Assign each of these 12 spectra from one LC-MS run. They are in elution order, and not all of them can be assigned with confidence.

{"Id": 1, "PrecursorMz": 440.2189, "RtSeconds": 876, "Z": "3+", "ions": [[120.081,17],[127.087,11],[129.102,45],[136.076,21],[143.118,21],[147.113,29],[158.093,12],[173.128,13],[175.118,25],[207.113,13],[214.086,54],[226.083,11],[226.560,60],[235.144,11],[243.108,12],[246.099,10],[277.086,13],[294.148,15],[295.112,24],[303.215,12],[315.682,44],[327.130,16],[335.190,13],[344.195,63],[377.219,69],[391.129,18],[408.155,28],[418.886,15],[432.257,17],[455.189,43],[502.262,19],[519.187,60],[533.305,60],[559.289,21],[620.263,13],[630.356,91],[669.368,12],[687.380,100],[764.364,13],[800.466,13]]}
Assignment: M[Oxidation]ENQLGPTERK
Chance of being right: 0.99
Modified residues: oxidation on M1
Calculated monoisotopic mass: 1317.6347 Da
Bond coverage: 9 of 10
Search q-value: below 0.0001
Taxon: Fervidobacterium pennivorans
Annotated peaks: y1 = 147.113; y2 = 303.215; y3 = 432.257; y4 = 533.305; y5 = 630.356; y5^2 = 315.682; y6 = 687.380; y6^2 = 344.195; y7 = 800.466; b2 = 277.086; b3 = 391.129; b4 = 519.187; y1-18 = 129.102; y6-18 = 669.368; y6-18^2 = 335.190; b3-64 = 327.130; b4-64 = 455.189; prec-64^3 = 418.886; internal NQ = 243.108

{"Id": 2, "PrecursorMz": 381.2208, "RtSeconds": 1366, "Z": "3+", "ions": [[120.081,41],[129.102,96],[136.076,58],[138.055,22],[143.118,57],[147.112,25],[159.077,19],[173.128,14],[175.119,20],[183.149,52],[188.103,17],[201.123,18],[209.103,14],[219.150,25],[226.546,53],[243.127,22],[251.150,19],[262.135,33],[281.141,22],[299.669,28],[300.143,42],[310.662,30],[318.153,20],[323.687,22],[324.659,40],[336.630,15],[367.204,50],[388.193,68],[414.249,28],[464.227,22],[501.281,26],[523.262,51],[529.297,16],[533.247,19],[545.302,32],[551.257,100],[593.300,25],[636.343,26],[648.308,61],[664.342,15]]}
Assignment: DAKPWQIRK
Chance of being right: 0.90
Modified residues: none
Calculated monoisotopic mass: 1140.6404 Da
Bond coverage: 2 of 8
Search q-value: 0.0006
Taxon: Fervidobacterium pennivorans
Annotated peaks: y1 = 147.112; y6^2 = 414.249; y1-18 = 129.102; a2 = 159.077

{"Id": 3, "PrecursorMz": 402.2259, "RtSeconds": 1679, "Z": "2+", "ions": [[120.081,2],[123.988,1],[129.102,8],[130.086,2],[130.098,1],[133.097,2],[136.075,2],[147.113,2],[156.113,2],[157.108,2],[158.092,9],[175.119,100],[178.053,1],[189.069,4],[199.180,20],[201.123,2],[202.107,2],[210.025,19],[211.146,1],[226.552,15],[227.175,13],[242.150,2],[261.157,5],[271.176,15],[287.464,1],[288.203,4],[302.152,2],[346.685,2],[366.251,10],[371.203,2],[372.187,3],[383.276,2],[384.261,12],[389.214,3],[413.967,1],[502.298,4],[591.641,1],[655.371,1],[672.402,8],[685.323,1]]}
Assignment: MGLIQNK
Chance of being right: 0.90
Modified residues: none
Calculated monoisotopic mass: 802.4371 Da
Bond coverage: 6 of 6
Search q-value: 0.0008
Taxon: Fervidobacterium pennivorans
Annotated peaks: y1 = 147.113; y2 = 261.157; y3 = 389.214; y4 = 502.298; y6 = 672.402; b2 = 189.069; b3 = 302.152; y1-18 = 129.102; y1-17 = 130.086; y3-18 = 371.203; y3-17 = 372.187; y6-17 = 655.371

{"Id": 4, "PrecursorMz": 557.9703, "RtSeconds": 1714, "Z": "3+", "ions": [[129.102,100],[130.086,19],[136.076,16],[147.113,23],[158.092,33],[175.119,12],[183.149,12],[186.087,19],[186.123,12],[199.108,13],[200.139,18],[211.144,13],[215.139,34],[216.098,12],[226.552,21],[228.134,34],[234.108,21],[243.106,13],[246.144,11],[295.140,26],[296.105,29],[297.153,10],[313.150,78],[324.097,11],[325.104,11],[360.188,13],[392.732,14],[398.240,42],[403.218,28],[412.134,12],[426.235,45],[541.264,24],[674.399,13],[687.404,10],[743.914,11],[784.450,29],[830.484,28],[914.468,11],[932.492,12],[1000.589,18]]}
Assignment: NAGNAMLGIGVGKGEKR
Chance of being right: 0.90
Modified residues: none
Calculated monoisotopic mass: 1670.8886 Da
Bond coverage: 6 of 16
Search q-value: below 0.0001
Taxon: Fervidobacterium pennivorans
Annotated peaks: y1 = 175.119; y6 = 674.399; y8 = 830.484; y10 = 1000.589; y15^2 = 743.914; b2 = 186.087; b3 = 243.106; a2 = 158.092

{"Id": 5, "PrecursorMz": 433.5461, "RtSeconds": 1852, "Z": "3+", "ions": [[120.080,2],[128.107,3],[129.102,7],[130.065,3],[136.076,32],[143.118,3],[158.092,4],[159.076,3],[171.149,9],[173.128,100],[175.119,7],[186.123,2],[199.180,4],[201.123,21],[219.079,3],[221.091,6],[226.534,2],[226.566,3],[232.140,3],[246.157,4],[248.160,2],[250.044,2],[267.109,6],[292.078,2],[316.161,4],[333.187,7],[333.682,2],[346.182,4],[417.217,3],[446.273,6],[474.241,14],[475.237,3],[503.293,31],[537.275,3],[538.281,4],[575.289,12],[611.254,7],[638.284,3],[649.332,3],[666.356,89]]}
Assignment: HESWALTGANGR
Chance of being right: 0.90
Modified residues: none
Calculated monoisotopic mass: 1297.6163 Da
Bond coverage: 8 of 11
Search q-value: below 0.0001
Taxon: Fervidobacterium pennivorans
Annotated peaks: y1 = 175.119; y2 = 232.140; y3 = 346.182; y4 = 417.217; y5 = 474.241; y6 = 575.289; b2 = 267.109; b5 = 611.254; y1-17 = 158.092

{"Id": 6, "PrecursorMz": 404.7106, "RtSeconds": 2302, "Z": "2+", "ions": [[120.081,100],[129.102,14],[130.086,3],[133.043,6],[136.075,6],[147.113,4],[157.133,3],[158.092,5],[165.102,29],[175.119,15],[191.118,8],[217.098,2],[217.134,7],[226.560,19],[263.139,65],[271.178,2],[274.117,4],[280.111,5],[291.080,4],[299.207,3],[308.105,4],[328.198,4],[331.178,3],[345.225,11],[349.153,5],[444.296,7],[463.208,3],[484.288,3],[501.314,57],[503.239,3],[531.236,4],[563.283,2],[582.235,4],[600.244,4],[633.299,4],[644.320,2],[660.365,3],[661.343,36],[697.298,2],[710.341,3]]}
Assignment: FC[Carbamidomethyl]GVGLR
Chance of being right: 0.99
Modified residues: carbamidomethylation on C2
Calculated monoisotopic mass: 807.4061 Da
Bond coverage: 5 of 6
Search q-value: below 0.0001
Taxon: Fervidobacterium pennivorans
Annotated peaks: y1 = 175.119; y3 = 345.225; y4 = 444.296; y5 = 501.314; y6 = 661.343; y6^2 = 331.178; b2 = 308.105; y1-17 = 158.092; y2-17 = 271.178; y3-17 = 328.198; y5-17 = 484.288; y6-17 = 644.320; a2 = 280.111; imm. F = 120.081; imm. C(cam) = 133.043

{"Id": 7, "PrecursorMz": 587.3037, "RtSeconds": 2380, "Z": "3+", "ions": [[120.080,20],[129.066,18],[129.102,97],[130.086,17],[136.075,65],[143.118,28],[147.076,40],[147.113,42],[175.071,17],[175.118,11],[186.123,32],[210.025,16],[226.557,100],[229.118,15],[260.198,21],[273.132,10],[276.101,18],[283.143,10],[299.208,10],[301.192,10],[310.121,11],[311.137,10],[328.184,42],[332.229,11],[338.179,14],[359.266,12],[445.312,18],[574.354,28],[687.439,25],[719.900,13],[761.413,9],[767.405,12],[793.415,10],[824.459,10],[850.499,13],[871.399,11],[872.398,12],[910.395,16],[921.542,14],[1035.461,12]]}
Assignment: SSM[Oxidation]EKIM[Oxidation]AYIEIGKK
Chance of being right: 0.99
Modified residues: oxidation on M3 and oxidation on M7
Calculated monoisotopic mass: 1758.8896 Da
Bond coverage: 9 of 14
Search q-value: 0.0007
Taxon: Fervidobacterium pennivorans
Annotated peaks: y1 = 147.113; y3 = 332.229; y4 = 445.312; y5 = 574.354; y6 = 687.439; y7 = 850.499; y8 = 921.542; y12^2 = 719.900; y13^2 = 793.415; b2 = 175.071; b8 = 910.395; y1-18 = 129.102; y1-17 = 130.086; y13-64^2 = 761.413; a2 = 147.076; internal IGK = 299.208; imm. Y = 136.075

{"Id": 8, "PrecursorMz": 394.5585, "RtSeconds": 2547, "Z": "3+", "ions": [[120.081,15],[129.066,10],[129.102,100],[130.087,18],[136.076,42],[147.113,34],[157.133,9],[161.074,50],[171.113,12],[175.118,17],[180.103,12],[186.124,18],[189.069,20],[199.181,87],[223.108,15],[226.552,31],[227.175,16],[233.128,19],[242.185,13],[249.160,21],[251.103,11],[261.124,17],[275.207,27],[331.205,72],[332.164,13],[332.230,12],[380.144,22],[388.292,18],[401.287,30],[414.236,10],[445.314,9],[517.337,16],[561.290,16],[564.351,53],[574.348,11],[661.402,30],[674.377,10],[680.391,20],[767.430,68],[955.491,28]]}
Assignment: IM[Oxidation]AYIEIGKK
Chance of being right: 0.99
Modified residues: oxidation on M2
Calculated monoisotopic mass: 1180.6526 Da
Bond coverage: 6 of 9
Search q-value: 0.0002
Taxon: Fervidobacterium pennivorans
Annotated peaks: y1 = 147.113; y2 = 275.207; y3 = 332.230; y4 = 445.314; b2 = 261.124; b3 = 332.164; y1-18 = 129.102; y1-17 = 130.087; a2 = 233.128; imm. Y = 136.076

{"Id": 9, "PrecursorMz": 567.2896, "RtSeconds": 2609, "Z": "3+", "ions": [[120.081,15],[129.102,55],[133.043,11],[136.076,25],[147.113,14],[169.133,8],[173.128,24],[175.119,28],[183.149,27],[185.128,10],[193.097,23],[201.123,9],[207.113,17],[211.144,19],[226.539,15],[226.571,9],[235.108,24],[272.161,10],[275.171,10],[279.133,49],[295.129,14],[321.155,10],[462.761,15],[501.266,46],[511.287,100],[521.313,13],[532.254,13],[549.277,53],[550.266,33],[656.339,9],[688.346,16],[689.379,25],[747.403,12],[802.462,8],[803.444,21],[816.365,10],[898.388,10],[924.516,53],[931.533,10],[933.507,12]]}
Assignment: GYDKTFGELGEEVKK
Chance of being right: 0.60
Annotated peaks: y1 = 147.113; y6 = 689.379; y7 = 802.462; b8 = 898.388; y1-18 = 129.102; a2 = 193.097; imm. F = 120.081; imm. Y = 136.076

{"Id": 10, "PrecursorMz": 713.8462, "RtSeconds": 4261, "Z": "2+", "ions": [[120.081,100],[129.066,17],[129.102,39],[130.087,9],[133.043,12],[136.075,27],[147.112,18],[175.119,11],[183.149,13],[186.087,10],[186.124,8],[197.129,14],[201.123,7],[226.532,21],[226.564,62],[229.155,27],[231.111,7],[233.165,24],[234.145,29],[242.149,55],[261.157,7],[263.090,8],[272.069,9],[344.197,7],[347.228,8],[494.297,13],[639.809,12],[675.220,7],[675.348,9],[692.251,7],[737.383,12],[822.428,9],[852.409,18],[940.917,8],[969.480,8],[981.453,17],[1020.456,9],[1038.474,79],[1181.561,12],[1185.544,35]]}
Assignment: GALFGEDNEFISK
Chance of being right: 0.99
Modified residues: none
Calculated monoisotopic mass: 1425.6776 Da
Bond coverage: 10 of 12
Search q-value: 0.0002
Taxon: Fervidobacterium pennivorans
Annotated peaks: y1 = 147.112; y2 = 234.145; y3 = 347.228; y4 = 494.297; y6 = 737.383; y7 = 852.409; y8 = 981.453; y9 = 1038.474; y10 = 1185.544; b2 = 129.066; b3 = 242.149; y1-18 = 129.102; y1-17 = 130.087; y9-18 = 1020.456; internal IS = 201.123; imm. F = 120.081

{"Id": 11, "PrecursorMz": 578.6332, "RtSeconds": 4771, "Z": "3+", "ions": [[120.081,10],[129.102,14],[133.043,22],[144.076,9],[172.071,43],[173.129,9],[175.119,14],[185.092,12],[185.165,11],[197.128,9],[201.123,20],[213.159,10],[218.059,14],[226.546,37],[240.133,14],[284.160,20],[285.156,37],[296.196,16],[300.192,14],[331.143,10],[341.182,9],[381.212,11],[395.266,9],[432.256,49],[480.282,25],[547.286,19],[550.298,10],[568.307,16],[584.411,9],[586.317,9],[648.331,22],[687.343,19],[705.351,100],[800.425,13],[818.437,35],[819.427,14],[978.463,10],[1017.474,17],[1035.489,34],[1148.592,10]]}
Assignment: NGITTVIGC[Carbamidomethyl]LGTDGVTR
Chance of being right: 0.99
Modified residues: carbamidomethylation on C9
Calculated monoisotopic mass: 1732.8778 Da
Bond coverage: 11 of 16
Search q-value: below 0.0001
Taxon: Fervidobacterium pennivorans
Annotated peaks: y1 = 175.119; y4 = 432.256; y5 = 547.286; y6 = 648.331; y7 = 705.351; y8 = 818.437; y9 = 978.463; y10 = 1035.489; b2 = 172.071; b3 = 285.156; b6 = 586.317; y7-18 = 687.343; y8-18 = 800.425; y10-18 = 1017.474; b6-18 = 568.307; a2 = 144.076; internal TV-28 = 173.129; internal VI-28 = 185.165; internal TV = 201.123; internal VI = 213.159; internal GC[Carbamidomethyl] = 218.059; internal IGC[Carbamidomethyl] = 331.143; imm. C(cam) = 133.043

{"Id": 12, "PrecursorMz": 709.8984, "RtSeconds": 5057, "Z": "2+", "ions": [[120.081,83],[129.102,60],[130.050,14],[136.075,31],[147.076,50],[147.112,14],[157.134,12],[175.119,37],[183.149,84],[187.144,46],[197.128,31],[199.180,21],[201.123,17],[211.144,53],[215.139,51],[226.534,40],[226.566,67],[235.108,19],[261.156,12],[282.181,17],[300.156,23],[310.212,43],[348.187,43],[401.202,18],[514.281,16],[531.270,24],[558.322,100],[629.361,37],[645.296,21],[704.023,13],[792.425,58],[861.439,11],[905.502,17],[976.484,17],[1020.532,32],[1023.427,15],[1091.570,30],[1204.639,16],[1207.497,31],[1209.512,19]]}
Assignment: LTLADIYAPISNK
Chance of being right: 0.99
Modified residues: none
Calculated monoisotopic mass: 1417.7817 Da
Bond coverage: 10 of 12
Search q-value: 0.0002
Taxon: Fervidobacterium pennivorans
Annotated peaks: y1 = 147.112; y2 = 261.156; y3 = 348.187; y5 = 558.322; y6 = 629.361; y7 = 792.425; y8 = 905.502; y9 = 1020.532; y10 = 1091.570; y11 = 1204.639; b2 = 215.139; b5 = 514.281; y1-18 = 129.102; b2-18 = 197.128; b3-18 = 310.212; a2 = 187.144; internal PI-28 = 183.149; internal IS = 201.123; internal PI = 211.144; internal YA = 235.108; internal API = 282.181; internal LAD = 300.156; internal TLAD = 401.202; imm. Y = 136.075

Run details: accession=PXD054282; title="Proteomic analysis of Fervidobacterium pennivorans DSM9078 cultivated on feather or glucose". Sampled organism(s): Fervidobacterium pennivorans DSM 9078. Sample details: strain: DSM 9078; genome: CP003260. The protease used was trypsin. For these measurements the instrument was Orbitrap Exploris 480.